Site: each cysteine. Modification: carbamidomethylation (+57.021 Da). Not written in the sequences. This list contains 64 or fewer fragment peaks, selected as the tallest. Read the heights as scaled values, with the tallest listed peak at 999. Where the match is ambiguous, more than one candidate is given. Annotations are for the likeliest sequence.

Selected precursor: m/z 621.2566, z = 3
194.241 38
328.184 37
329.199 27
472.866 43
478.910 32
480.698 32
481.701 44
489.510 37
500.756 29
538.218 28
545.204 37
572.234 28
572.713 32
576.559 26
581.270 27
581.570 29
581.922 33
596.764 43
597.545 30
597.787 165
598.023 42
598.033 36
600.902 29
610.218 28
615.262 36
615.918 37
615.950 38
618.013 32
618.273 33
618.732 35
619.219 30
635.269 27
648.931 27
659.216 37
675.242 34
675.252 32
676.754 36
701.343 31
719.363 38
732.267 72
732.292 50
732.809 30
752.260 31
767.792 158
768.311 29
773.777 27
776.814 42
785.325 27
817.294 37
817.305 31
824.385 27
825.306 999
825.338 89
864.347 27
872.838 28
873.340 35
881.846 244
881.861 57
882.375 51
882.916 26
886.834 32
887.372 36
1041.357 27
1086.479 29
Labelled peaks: 328.184: b3, 480.698: y6++, 538.218: y7++, 615.262: precursor-H2O+++, 675.252: y9++, 732.267: y10++, 767.792: y11++, 825.306: y12++, 872.838: y13-H2O++, 873.340: y13-NH3++, 881.846: y13++
Putative IDs:
#1 VLDANNCDY[+79.9663]EQRER (99%)
Chemical formula: C71H113N24O31PS; Calculated monoisotopic mass: 1860.7462 Da; Error: +1.0 ppm; Bond coverage: 7 of 13; Protein: MAP/microtubule affinity-regulating kinase 3 (MARK3, P27448); Observed mass: 1860.748 Da

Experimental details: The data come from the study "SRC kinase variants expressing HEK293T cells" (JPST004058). Derived from Homo sapiens. Experimental condition: strain: HEK293T; material: cell lysate; extract: TiO2 phosphopeptide enrichment. Protease: trypsin.